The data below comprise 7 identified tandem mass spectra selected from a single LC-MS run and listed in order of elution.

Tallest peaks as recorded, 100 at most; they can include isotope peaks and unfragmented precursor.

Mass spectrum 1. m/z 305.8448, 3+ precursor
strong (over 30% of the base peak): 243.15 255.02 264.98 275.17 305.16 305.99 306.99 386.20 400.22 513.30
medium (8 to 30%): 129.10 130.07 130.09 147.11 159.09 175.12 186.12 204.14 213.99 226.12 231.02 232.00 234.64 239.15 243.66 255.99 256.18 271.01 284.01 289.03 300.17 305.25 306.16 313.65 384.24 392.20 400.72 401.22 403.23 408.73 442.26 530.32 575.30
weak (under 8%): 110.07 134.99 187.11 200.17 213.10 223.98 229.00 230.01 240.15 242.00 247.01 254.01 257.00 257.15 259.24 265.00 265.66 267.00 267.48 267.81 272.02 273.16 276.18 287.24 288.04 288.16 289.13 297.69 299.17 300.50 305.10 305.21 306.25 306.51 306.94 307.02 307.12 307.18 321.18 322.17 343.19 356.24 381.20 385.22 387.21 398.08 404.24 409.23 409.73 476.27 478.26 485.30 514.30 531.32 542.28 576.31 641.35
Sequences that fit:
  VRWAQAGK: 99%
PTMs: none | Bonds covered: 7 of 7 | From protein: Cytoplasmic dynein 1 intermediate chain 1 (DYNC1I1, O14576) | Protein's organism: Homo sapiens | Observed mass: 914.513 Da
Ions assigned:
147.11 → y1
204.14 → y2
275.17 → y3
403.23 → y4
408.73 → y7++
256.18 → b2
442.26 → b3
513.30 → b4
257.15 → b4++
641.35 → b5
321.18 → b5++
129.10 → y1-H2O
130.09 → y1-NH3
186.12 → y2-H2O
187.11 → y2-NH3
385.22 → y4-H2O
386.20 → y4-NH3
322.17 → y6-NH3++
400.22 → y7-NH3++
239.15 → b2-NH3
485.30 → a4
300.17 → precursor-NH3+++
542.28 → int. RWAQ
159.09 → W immonium
240.15 → b2-NH3 M+1
276.18 → y3 M+1
300.50 → precursor-NH3+++ M+1
387.21 → y4-NH3 M+1
400.72 → y7-NH3++ M+1
401.22 → y7-NH3++ M+2
404.24 → y4 M+1
409.23 → y7++ M+1
409.73 → y7++ M+2
514.30 → b4 M+1

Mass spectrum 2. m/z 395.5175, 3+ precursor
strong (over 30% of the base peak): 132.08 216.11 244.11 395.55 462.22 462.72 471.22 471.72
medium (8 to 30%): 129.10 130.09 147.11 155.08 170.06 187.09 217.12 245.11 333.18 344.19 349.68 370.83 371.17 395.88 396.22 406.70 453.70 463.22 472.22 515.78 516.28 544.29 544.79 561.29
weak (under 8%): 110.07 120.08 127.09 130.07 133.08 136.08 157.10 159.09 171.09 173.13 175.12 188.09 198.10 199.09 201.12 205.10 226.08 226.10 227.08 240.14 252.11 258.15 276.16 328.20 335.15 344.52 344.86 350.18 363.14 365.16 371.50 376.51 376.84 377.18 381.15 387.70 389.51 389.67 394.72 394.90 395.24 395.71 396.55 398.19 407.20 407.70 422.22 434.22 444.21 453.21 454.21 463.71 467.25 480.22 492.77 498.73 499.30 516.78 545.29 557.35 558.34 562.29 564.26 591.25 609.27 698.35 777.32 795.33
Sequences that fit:
  GWENHVEGQ(deam)K: 99%
PTMs: deamidation on Q9 | Bonds covered: 9 of 9 | From protein: Cytoplasmic dynein 1 heavy chain 1 (DYNC1H1, Q14204) | Protein's organism: Homo sapiens | Observed mass: 1183.531 Da
Ions assigned:
147.11 → y1
276.16 → y2
333.18 → y3
462.22 → y4
561.29 → y5
698.35 → y6
349.68 → y6++
406.70 → y7++
471.22 → y8++
564.26 → y9++
376.51 → y9+++
244.11 → b2
129.10 → y1-H2O
130.09 → y1-NH3
258.15 → y2-H2O
444.21 → y4-H2O
398.19 → y7-NH3++
226.10 → b2-H2O
216.11 → a2
389.51 → precursor-H2O+++
252.11 → int. NH
363.14 → int. ENH-H2O
381.15 → int. ENH
480.22 → int. ENHV
110.07 → H immonium
159.09 → W immonium
217.12 → a2 M+1
245.11 → b2 M+1
350.18 → y6++ M+1
376.84 → y9+++ M+1
377.18 → y9+++ M+2
407.20 → y7++ M+1
407.70 → y7++ M+2
463.22 → y4 M+1
471.72 → y8++ M+1
472.22 → y8++ M+2
562.29 → y5 M+1

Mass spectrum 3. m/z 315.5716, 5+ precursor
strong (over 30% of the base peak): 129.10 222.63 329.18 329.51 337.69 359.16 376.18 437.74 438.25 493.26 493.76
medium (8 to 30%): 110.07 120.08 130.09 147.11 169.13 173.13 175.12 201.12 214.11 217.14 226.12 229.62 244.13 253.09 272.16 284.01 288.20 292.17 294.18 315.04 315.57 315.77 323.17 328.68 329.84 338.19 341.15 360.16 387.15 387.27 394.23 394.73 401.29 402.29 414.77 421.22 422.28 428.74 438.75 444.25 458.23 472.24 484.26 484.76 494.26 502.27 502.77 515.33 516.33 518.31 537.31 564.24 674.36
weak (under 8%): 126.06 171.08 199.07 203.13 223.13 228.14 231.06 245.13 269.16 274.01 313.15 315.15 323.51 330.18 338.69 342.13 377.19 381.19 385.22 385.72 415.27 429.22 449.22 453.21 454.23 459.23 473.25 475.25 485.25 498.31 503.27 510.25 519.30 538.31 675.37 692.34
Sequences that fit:
  VKDDIESLHDKFK: 99%
PTMs: none | Bonds covered: 9 of 12 | From protein: Cytoplasmic dynein 1 heavy chain 1 (DYNC1H1, Q14204) | Protein's organism: Homo sapiens | Observed mass: 1572.822 Da
Ions assigned:
147.11 → y1
294.18 → y2
422.28 → y3
537.31 → y4
269.16 → y4++
674.36 → y5
337.69 → y5++
394.23 → y6++
437.74 → y7++
292.17 → y7+++
502.27 → y8++
458.23 → b4
229.62 → b4++
129.10 → y1-H2O
130.09 → y1-NH3
203.13 → y3-NH3++
328.68 → y5-H2O++
329.18 → y5-NH3++
385.22 → y6-H2O++
428.74 → y7-H2O++
493.26 → y8-H2O++
315.57 → precursor^5
173.13 → int. SL-CO
201.12 → int. SL
231.06 → int. DD
244.13 → int. KD
253.09 → int. HD
338.19 → int. SLH
359.16 → int. KDD
381.19 → int. HDK
453.21 → int. SLHD
472.24 → int. KDDI
110.07 → H immonium
120.08 → F immonium
315.77 → precursor^5 M+1
360.16 → int. KDD M+1
385.72 → y6-H2O++ M+1
394.73 → y6++ M+1
438.25 → y7++ M+1
438.75 → y7++ M+2
459.23 → b4 M+1
473.25 → int. KDDI M+1
493.76 → y8-H2O++ M+1
494.26 → y8-H2O++ M+2
502.77 → y8++ M+1
503.27 → y8++ M+2
538.31 → y4 M+1
675.37 → y5 M+1

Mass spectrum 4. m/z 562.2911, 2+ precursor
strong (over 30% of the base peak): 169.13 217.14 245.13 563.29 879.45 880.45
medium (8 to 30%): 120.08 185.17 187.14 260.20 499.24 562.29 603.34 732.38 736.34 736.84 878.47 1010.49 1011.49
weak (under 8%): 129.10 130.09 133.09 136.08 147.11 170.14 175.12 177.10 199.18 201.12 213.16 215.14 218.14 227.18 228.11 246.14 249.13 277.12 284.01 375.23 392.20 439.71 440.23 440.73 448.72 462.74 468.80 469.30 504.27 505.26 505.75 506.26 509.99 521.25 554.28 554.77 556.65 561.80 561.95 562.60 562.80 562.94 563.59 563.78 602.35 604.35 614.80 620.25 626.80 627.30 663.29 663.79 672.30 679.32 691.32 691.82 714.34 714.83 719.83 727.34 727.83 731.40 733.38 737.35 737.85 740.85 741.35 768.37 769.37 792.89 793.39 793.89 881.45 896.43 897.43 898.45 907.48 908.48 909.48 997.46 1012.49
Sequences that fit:
  IMFEVQ(deam)DLK: 99%
PTMs: deamidation on Q6 | Bonds covered: 8 of 8 | From protein: Cytoplasmic dynein 1 heavy chain 1 (DYNC1H1, Q14204) | Protein's organism: Homo sapiens | Observed mass: 1122.568 Da
Ions assigned:
147.11 → y1
260.20 → y2
375.23 → y3
504.27 → y4
603.34 → y5
732.38 → y6
879.45 → y7
440.23 → y7++
1010.49 → y8
505.75 → y8++
245.13 → b2
392.20 → b3
521.25 → b4
129.10 → y1-H2O
130.09 → y1-NH3
217.14 → a2
249.13 → int. FE-CO
277.12 → int. FE
120.08 → F immonium
218.14 → a2 M+1
246.14 → b2 M+1
440.73 → y7++ M+1
604.35 → y5 M+1
733.38 → y6 M+1
880.45 → y7 M+1
881.45 → y7 M+2
1011.49 → y8 M+1
1012.49 → y8 M+2

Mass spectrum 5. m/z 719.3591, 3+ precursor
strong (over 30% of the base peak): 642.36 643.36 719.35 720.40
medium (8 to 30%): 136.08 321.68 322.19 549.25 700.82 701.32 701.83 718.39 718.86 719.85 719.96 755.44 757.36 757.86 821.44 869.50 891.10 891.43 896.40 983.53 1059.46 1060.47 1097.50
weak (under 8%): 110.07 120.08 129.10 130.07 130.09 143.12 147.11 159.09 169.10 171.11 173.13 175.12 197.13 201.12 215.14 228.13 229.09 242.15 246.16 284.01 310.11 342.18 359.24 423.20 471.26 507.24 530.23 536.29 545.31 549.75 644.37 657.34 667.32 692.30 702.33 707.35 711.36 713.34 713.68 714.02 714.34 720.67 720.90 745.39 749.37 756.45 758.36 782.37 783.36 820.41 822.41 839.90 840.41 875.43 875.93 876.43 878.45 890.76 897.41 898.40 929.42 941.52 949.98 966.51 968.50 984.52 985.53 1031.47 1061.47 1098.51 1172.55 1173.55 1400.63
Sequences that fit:
  DGHLLMDGGYINNLPADIAR with an M+1 precursor: 90%
PTMs: none | Bonds covered: 15 of 19 | From protein: Patatin-like phospholipase domain-containing protein 6 (PNPLA6, Q8IY17) | Protein's organism: Homo sapiens | Observed mass: 2155.055 Da (M+1 peak)
Ions assigned:
175.12 → y1
246.16 → y2
359.24 → y3
545.31 → y5
642.36 → y6
321.68 → y6++
755.44 → y7
869.50 → y8
983.53 → y9
310.11 → b3
423.20 → b4
536.29 → b5
667.32 → b6
782.37 → b7
896.40 → b9
1059.46 → b10
530.23 → b10++
1172.55 → b11
1400.63 → b13
700.82 → b13++
757.36 → b14++
966.51 → y9-NH3
692.30 → b13-NH3++
1031.47 → a10
713.34 → precursor-NH3+++
169.10 → int. PA
228.13 → int. IN
229.09 → int. NN
342.18 → int. INN
110.07 → H immonium
136.08 → Y immonium
322.19 → y6++ M+1
643.36 → y6 M+1
701.32 → b13++ M+1
701.83 → b13++ M+2
702.33 → b13++ M+3
756.45 → y7 M+1
757.86 → b14++ M+1
758.36 → b14++ M+2
783.36 → b7 M+1
897.41 → b9 M+1
984.52 → y9 M+1
985.53 → y9 M+2
1060.47 → b10 M+1
1061.47 → b10 M+2
1173.55 → b11 M+1

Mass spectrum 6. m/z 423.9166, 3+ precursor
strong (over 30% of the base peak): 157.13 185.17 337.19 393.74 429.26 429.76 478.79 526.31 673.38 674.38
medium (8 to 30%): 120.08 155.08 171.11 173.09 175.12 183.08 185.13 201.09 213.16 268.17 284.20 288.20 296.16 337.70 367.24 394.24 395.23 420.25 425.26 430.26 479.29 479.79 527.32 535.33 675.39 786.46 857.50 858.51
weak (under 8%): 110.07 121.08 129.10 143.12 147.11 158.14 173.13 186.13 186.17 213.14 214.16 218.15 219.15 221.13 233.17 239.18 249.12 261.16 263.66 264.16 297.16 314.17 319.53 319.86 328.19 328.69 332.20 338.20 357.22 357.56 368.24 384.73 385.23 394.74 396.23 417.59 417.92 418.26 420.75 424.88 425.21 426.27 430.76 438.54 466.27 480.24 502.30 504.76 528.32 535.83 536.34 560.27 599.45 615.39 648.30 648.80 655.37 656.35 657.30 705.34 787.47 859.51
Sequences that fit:
  Q(deam)ALVAIFTHLR: 99%
PTMs: deamidation on Q1 | Bonds covered: 9 of 10 | From protein: Cytoplasmic dynein 1 heavy chain 1 (DYNC1H1, Q14204) | Protein's organism: Homo sapiens | Observed mass: 1268.728 Da
Ions assigned:
175.12 → y1
288.20 → y2
213.14 → y3++
526.31 → y4
263.66 → y4++
673.38 → y5
337.19 → y5++
786.46 → y6
393.74 → y6++
857.50 → y7
429.26 → y7++
478.79 → y8++
319.53 → y8+++
535.33 → y9++
357.22 → y9+++
201.09 → b2
314.17 → b3
655.37 → y5-H2O
656.35 → y5-NH3
328.19 → y5-H2O++
384.73 → y6-H2O++
420.25 → y7-H2O++
183.08 → b2-H2O
296.16 → b3-H2O
395.23 → b4-H2O
466.27 → b5-H2O
173.09 → a2
143.12 → int. VA-CO
157.13 → int. AL-CO
171.11 → int. VA
185.13 → int. AL
185.17 → int. LV-CO
213.16 → int. LV
221.13 → int. FT-CO
233.17 → int. IF-CO
249.12 → int. FT
261.16 → int. IF
284.20 → int. ALV
332.20 → int. AIF
110.07 → H immonium
120.08 → F immonium
121.08 → F immonium M+1
158.14 → int. AL-CO M+1
186.13 → int. AL M+1
186.17 → int. LV-CO M+1
214.16 → int. LV M+1
264.16 → y4++ M+1
297.16 → b3-H2O M+1
319.86 → y8+++ M+1
328.69 → y5-H2O++ M+1
337.70 → y5++ M+1
338.20 → y5++ M+2
357.56 → y9+++ M+1
385.23 → y6-H2O++ M+1
394.24 → y6++ M+1
394.74 → y6++ M+2
396.23 → b4-H2O M+1
420.75 → y7-H2O++ M+1
429.76 → y7++ M+1
430.26 → y7++ M+2
430.76 → y7++ M+3
479.29 → y8++ M+1
479.79 → y8++ M+2
527.32 → y4 M+1
528.32 → y4 M+2
535.83 → y9++ M+1
536.34 → y9++ M+2
674.38 → y5 M+1
675.39 → y5 M+2
787.47 → y6 M+1
858.51 → y7 M+1
859.51 → y7 M+2

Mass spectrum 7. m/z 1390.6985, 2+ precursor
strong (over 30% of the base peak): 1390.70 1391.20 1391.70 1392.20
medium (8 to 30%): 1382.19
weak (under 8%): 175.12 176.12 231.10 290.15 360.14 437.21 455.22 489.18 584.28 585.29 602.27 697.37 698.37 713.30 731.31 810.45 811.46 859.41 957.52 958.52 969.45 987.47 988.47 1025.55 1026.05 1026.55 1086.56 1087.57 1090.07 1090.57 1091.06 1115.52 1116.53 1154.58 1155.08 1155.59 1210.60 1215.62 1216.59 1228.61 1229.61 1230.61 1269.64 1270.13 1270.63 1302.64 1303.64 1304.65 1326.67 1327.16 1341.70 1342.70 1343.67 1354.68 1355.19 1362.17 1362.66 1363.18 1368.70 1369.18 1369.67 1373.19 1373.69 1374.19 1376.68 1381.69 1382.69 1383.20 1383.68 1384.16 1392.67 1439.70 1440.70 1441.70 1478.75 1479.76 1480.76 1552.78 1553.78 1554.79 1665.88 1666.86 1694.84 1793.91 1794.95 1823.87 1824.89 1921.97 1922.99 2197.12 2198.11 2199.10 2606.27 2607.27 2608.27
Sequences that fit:
  ELTEEEKQQILHSEEFLIFFDR: 99%
PTMs: none | Bonds covered: 19 of 21 | From protein: Cytoplasmic dynein 1 intermediate chain 1 (DYNC1I1, O14576) | Protein's organism: Homo sapiens | Observed mass: 2779.382 Da
Ions assigned:
175.12 → y1
290.15 → y2
437.21 → y3
584.28 → y4
697.37 → y5
810.45 → y6
957.52 → y7
1086.56 → y8
1215.62 → y9
1302.64 → y10
1439.70 → y11
1552.78 → y12
1665.88 → y13
1793.91 → y14
1921.97 → y15
1025.55 → y16++
1090.07 → y17++
1154.58 → y18++
1269.64 → y20++
602.27 → b5
731.31 → b6
859.41 → b7
987.47 → b8
1115.52 → b9
1228.61 → b10
1341.70 → b11
1478.75 → b12
1694.84 → b14
1823.87 → b15
2197.12 → b18
2606.27 → b21
455.22 → b4-H2O
713.30 → b6-H2O
969.45 → b8-H2O
1210.60 → b10-H2O
1381.69 → precursor-H2O++
1382.19 → precursor-NH3++
1390.70 → precursor++
231.10 → int. TE
360.14 → int. TEE
489.18 → int. TEEE
176.12 → y1 M+1
585.29 → y4 M+1
698.37 → y5 M+1
811.46 → y6 M+1
958.52 → y7 M+1
988.47 → b8 M+1
1026.05 → y16++ M+1
1026.55 → y16++ M+2
1087.57 → y8 M+1
1090.57 → y17++ M+1
1091.06 → y17++ M+2
1116.53 → b9 M+1
1155.08 → y18++ M+1
1155.59 → y18++ M+2
1229.61 → b10 M+1
1230.61 → b10 M+2
1270.13 → y20++ M+1
1270.63 → y20++ M+2
1303.64 → y10 M+1
1304.65 → y10 M+2
1342.70 → b11 M+1
1382.69 → precursor-NH3++ M+1
1383.20 → precursor-NH3++ M+2
1391.20 → precursor++ M+1
1391.70 → precursor++ M+2
1392.20 → precursor++ M+3
1440.70 → y11 M+1
1441.70 → y11 M+2
1479.76 → b12 M+1
1480.76 → b12 M+2
1553.78 → y12 M+1
1554.79 → y12 M+2
2198.11 → b18 M+1
2199.10 → b18 M+2
2607.27 → b21 M+1
2608.27 → b21 M+2

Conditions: organism=Homo sapiens. Cleavage enzyme: trypsin. Acquired with HCD fragmentation.